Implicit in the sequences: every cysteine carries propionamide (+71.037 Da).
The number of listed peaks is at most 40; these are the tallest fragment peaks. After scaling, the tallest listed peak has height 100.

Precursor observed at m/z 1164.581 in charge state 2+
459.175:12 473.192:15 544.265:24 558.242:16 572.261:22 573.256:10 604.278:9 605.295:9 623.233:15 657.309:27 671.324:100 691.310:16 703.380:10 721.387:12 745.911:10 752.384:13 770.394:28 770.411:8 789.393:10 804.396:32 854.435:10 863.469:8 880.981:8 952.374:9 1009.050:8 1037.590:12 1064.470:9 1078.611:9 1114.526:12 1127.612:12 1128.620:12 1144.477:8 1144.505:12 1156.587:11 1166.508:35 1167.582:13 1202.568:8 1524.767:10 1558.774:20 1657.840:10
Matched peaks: 459.175 [internal EDDV] | 473.192 [b4] | 544.265 [a5] | 572.261 [b5] | 604.278 [y5] | 671.324 [b6] | 691.310 [y6] | 752.384 [b7-H2O] | 770.394 [b7] | 804.396 [y7] | 1114.526 [b10] | 1127.612 [y10] | 1128.620 [y10 iso1] | 1524.767 [b14] | 1558.774 [y14] | 1657.840 [y15]
Possible sequences:
* IEDDVVVTQDSPLILSADCPK (90%)
Elemental formula: C100H166N24O37S | Theoretical neutral mass: 2327.1566 Da | Matched intensity: 55% | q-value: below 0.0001 | Protein match: Xaa-Pro aminopeptidase 3 (XPNPEP3, Q9NQH7) | Location: 474-494 | Protein's organism: Homo sapiens

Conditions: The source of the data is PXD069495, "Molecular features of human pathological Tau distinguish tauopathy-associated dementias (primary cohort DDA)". This sample is of Homo sapiens origin. Cortex homogenised, sarkosyl-insoluble fraction isolated by ultracentrifugation, FASP trypsin digestion with acrylamide alkylation, C18 desalting; nanoElute C18 90 min gradient on timsTOF Pro in DDA-PASEF mode. Recorded for this sample: material: cerebral cortex; clinical group: chronic traumatic encephalopathy; extract: sarkosyl-insoluble fraction. Protease for the digest: trypsin. Acquired on timsTOF Pro.